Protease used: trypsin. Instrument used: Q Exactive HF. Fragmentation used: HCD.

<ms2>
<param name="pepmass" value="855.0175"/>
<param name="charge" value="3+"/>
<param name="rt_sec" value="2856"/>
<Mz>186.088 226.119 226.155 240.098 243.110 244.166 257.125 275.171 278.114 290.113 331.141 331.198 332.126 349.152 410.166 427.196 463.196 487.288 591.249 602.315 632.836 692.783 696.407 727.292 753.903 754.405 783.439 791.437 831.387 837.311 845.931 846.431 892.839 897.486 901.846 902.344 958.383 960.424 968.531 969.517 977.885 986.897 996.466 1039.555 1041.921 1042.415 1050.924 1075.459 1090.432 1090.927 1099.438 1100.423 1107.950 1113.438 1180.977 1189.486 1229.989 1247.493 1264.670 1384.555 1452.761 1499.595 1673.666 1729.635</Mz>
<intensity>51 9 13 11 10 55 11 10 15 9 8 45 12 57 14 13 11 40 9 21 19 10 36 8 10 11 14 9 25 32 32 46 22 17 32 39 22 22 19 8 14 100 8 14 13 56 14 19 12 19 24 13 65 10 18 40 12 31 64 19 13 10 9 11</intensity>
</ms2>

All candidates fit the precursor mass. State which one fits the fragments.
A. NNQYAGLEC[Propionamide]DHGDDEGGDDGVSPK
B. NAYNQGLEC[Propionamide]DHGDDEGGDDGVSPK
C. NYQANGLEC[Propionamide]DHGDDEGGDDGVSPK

B (NAYNQGLEC[Propionamide]DHGDDEGGDDGVSPK). Matched ions (b and y): 17 for A, 23 for B and 18 for C.

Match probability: 90%
Annotation: 244.17 -> y2 +PK, 331.20 -> y3 +S, 487.29 -> y5 +GV, 602.32 -> y6 +D, 831.39 -> y9 +GGD, 960.42 -> y10 +E, 1075.46 -> y11 +D, 1247.49 -> y13 +GD, 1384.56 -> y14 +H, 692.78 -> y14++, 1499.60 -> y15 +D, 1673.67 -> y16 +C[Propionamide], 837.31 -> y16++, 901.85 -> y17++ +E, 958.38 -> y18++ +L, 986.90 -> y19++ +G, 1050.92 -> y20++ +Q, 1107.95 -> y21++ +N, 1189.49 -> y22++ +Y, 186.09 -> b2 +NA, 349.15 -> b3 +Y, 463.20 -> b4 +N, 591.25 -> b5 +Q, 226.16 -> y2-H2O, 892.84 -> y17-H2O++, 977.89 -> y19-H2O++, 1041.92 -> y20-H2O++, 1042.42 -> y20-NH3++, 1099.44 -> y21-NH3++, 1180.98 -> y22-NH3++, 331.14 -> b3-H2O, 332.13 -> b3-NH3, 243.11 -> internal NQ, 278.11 -> internal YN, 902.34 -> y17++ 13C